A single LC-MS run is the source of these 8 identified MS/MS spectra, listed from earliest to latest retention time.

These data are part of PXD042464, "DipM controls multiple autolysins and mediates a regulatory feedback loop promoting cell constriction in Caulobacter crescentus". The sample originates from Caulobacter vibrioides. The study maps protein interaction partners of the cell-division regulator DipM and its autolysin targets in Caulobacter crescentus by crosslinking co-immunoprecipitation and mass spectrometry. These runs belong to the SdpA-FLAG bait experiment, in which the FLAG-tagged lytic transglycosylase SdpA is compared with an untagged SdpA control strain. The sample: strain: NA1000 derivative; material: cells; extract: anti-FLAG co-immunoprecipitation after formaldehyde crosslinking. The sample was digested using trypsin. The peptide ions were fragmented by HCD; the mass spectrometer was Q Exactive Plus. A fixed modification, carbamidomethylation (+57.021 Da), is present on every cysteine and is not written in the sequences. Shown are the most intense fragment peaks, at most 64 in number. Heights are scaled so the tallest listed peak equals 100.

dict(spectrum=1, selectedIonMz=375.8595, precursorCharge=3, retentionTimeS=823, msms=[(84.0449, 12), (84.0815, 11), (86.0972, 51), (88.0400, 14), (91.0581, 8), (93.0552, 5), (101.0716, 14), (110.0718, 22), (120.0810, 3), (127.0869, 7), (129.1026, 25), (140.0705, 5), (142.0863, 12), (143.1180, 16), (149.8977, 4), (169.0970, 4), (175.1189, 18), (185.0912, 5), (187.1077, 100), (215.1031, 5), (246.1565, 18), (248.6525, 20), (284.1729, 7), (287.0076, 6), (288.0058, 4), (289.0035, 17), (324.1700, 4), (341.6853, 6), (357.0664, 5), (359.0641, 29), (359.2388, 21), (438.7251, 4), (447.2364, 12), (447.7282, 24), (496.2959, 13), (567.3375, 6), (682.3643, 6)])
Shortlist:
- DVQTDAHLAR: almost certain
Error: -0.7 ppm
Observed mass: 1124.557 Da
Explained peaks: {"immonium Q-NH3": 84.0449, "immonium L/I": 86.0972, "a1+": 88.0400, "immonium Q": 101.0716, "immonium H": 110.0718, "y1+": 175.1189, "a2+": 187.1077, "b2+": 215.1031, "y2+": 246.1565, "y4++": 248.6525, "y5++": 284.1729, "y6++": 341.6853, "y3+": 359.2388, "y8-H2O++": 447.2364, "y8-NH3++": 447.7282, "y4+": 496.2959, "y5+": 567.3375, "y6+": 682.3643}

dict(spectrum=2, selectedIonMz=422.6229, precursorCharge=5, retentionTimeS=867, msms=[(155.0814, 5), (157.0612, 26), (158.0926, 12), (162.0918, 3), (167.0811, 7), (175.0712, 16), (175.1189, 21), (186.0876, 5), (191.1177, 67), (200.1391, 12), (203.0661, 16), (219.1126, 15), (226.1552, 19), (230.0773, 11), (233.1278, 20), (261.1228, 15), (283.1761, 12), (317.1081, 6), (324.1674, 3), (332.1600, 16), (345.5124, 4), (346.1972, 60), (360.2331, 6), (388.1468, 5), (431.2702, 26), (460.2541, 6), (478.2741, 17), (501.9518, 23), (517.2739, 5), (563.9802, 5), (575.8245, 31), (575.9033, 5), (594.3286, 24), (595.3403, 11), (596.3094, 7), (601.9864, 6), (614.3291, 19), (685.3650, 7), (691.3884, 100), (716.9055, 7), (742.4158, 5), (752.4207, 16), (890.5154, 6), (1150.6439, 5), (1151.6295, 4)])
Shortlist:
- AFSDNAAGPKPYAKPYAGKR: almost certain
Error: -1.0 ppm
Observed mass: 2108.078 Da
Explained peaks: {"int GP": 155.0814, "y1-NH3+": 158.0926, "int SD-CO": 175.0712, "y1+": 175.1189, "int NA": 186.0876, "a2+": 191.1177, "int AK": 200.1391, "int SD": 203.0661, "b2+": 219.1126, "int PK": 226.1552, "int DN": 230.0773, "int PY-CO": 233.1278, "int PY": 261.1228, "int GPK": 283.1761, "int SDN": 317.1081, "int PYA": 332.1600, "y6++": 346.1972, "y3+": 360.2331, "int SDNA": 388.1468, "y4+": 431.2702, "int KPYA": 460.2541, "y13+++": 478.2741, "y14+++": 501.9518, "int PYAGK": 517.2739, "y10++": 575.8245, "y5+": 594.3286, "y17+++": 601.9864, "y6+": 691.3884, "y13++": 716.9055, "y14++": 752.4207, "y8+": 890.5154, "y10+": 1150.6439}

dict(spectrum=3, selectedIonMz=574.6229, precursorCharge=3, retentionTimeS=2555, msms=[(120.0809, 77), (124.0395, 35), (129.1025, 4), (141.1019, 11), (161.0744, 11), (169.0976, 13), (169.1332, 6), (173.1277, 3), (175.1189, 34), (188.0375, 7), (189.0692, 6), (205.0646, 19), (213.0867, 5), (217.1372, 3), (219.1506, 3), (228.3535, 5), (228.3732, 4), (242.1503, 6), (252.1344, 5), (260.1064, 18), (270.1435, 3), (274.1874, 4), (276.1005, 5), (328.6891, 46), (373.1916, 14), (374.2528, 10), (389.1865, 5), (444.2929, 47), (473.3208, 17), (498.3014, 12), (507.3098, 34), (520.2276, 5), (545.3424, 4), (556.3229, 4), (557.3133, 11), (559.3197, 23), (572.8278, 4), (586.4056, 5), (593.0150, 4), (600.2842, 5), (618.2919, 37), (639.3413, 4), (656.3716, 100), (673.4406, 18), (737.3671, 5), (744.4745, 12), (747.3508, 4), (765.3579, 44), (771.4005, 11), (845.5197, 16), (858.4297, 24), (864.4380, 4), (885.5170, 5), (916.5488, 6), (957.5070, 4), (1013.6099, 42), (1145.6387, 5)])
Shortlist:
- KGDMSVFVSDPDGLVR: almost certain
Error: +0.8 ppm
Observed mass: 1720.847 Da
Explained peaks: {"immonium F": 120.0809, "b2-NH3+": 169.0976, "y1+": 175.1189, "int DP": 213.0867, "y2+": 274.1874, "y6++": 328.6891, "y4+": 444.2929, "y5+": 559.3197, "b6-H2O+": 600.2842, "b6+": 618.2919, "y6-NH3+": 639.3413, "y6+": 656.3716, "a7+": 737.3671, "b7-H2O+": 747.3508, "b7+": 765.3579, "y7+": 771.4005, "y8+": 858.4297, "y9+": 957.5070}
Probably mixed in: GM(ox)MQLMPATASLVARK, 3+, precursor 574.30. Ions: b2+ 205.0646, y3+ 374.2528, y4+ 473.3208, y5+ 586.4056, y7+ 744.4745, y8+ 845.5197, y10+ 1013.6099

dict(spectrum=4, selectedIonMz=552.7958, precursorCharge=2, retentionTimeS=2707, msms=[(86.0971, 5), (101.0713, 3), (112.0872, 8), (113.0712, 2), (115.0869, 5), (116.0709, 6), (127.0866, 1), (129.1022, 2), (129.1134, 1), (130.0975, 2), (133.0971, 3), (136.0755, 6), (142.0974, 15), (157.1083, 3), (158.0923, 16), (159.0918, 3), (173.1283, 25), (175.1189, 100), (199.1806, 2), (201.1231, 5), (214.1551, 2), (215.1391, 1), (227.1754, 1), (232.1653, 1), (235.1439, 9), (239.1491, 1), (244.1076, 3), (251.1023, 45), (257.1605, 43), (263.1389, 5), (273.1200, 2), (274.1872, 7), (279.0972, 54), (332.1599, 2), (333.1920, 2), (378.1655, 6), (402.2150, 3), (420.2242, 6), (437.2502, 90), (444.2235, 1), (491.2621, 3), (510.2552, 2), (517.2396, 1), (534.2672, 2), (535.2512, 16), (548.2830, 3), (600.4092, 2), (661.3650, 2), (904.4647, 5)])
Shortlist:
- TVGWISQWK: highly likely
Error: +0.6 ppm
Observed mass: 1103.577 Da
Explained peaks: {"immonium L/I": 86.0971, "immonium Q": 101.0713, "y1-H2O+": 129.1022, "immonium W": 159.0918, "a2+": 173.1283, "b2+": 201.1231, "y2+": 333.1920, "b4+": 444.2235, "y4+": 548.2830, "y5+": 661.3650, "y7+": 904.4647}

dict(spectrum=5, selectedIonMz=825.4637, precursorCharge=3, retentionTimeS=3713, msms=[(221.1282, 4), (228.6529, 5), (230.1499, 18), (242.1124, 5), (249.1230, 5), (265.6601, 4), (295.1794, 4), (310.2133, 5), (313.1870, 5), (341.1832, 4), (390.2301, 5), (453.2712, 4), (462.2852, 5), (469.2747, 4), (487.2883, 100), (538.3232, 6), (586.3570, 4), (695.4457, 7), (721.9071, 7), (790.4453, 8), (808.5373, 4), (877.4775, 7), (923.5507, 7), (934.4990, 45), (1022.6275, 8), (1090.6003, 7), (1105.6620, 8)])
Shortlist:
- GVTKPIVLDVTFNGVGSGFVPGSVK: highly likely
Error: +4.5 ppm
Observed mass: 2473.369 Da
Explained peaks: {"int TF-CO": 221.1282, "a3+": 230.1499, "int PGS": 242.1124, "int TF": 249.1230, "int PIV": 310.2133, "int VPGS": 341.1832, "y4+": 390.2301, "b9-H2O++": 453.2712, "b9++": 462.2852, "y5-H2O+": 469.2747, "y5+": 487.2883, "int PIVLD": 538.3232, "y6+": 586.3570, "b7+": 695.4457, "y8+": 790.4453, "b8+": 808.5373, "y9+": 877.4775, "b9+": 923.5507, "y10+": 934.4990, "b10+": 1022.6275, "y12+": 1090.6003, "b11-H2O+": 1105.6620}

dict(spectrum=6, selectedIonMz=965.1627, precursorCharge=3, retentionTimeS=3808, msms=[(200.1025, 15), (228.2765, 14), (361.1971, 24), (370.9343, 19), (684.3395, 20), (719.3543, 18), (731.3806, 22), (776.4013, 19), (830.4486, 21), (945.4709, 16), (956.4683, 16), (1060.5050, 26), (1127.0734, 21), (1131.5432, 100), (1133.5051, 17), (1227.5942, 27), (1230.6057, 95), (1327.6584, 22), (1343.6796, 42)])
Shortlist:
- AQGRPVGVTVDNDGALLVADDVGDVVWR: highly likely
Error: -2.3 ppm
Observed mass: 2892.466 Da
Explained peaks: {"b2+": 200.1025, "y2+": 361.1971, "b15++": 719.3543, "y6+": 731.3806, "y7+": 830.4486, "y8+": 945.4709, "y9+": 1060.5050, "y10+": 1131.5432, "y11+": 1230.6057, "y12+": 1343.6796}

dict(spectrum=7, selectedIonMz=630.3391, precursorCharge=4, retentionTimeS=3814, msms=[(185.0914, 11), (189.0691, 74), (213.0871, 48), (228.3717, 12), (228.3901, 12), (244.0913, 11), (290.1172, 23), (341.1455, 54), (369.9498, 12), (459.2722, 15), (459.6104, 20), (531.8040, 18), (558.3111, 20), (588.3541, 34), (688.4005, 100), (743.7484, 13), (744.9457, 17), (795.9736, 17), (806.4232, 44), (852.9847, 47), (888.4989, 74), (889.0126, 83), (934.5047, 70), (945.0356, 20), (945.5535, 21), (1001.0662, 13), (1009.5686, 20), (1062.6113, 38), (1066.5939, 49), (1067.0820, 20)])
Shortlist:
- GMTPDQLADTLISLKKEQFNLR: almost certain
Error: +0.5 ppm
Observed mass: 2517.327 Da
Explained peaks: {"int PD-CO": 185.0914, "b2+": 189.0691, "int PD": 213.0871, "int DQ": 244.0913, "b3+": 290.1172, "int PDQ": 341.1455, "y11+++": 459.2722, "y11+++ isotope": 459.6104, "y8++": 531.8040, "y9++": 588.3541, "y11++": 688.4005, "y19+++": 743.7484, "y12++": 744.9457, "y6+": 806.4232, "y14++": 852.9847, "y15++": 888.4989, "y7+": 934.5047, "y16++": 945.0356, "y8+": 1062.6113, "y18++": 1066.5939}

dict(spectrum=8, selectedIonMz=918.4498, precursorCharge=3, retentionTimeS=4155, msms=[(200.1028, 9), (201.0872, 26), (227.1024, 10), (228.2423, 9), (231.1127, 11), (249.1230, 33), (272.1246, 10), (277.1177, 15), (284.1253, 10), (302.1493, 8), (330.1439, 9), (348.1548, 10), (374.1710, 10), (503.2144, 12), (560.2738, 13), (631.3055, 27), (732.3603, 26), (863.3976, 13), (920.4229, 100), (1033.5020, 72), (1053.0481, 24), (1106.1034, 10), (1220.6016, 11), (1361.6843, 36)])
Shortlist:
- EFAEATPEFEKLGATVIGMTAGNVDR: highly likely
Error: -3.7 ppm
Observed mass: 2752.328 Da
Explained peaks: {"int AE": 201.0872, "int PE": 227.1024, "a2+": 249.1230, "y5-NH3++": 272.1246, "b2+": 277.1177, "b3-H2O+": 330.1439, "b3+": 348.1548, "int PEF": 374.1710, "int PEFE": 503.2144, "y5+": 560.2738, "y6+": 631.3055, "y7+": 732.3603, "y8+": 863.3976, "y9+": 920.4229, "y10+": 1033.5020, "y20++": 1053.0481, "y14+": 1361.6843}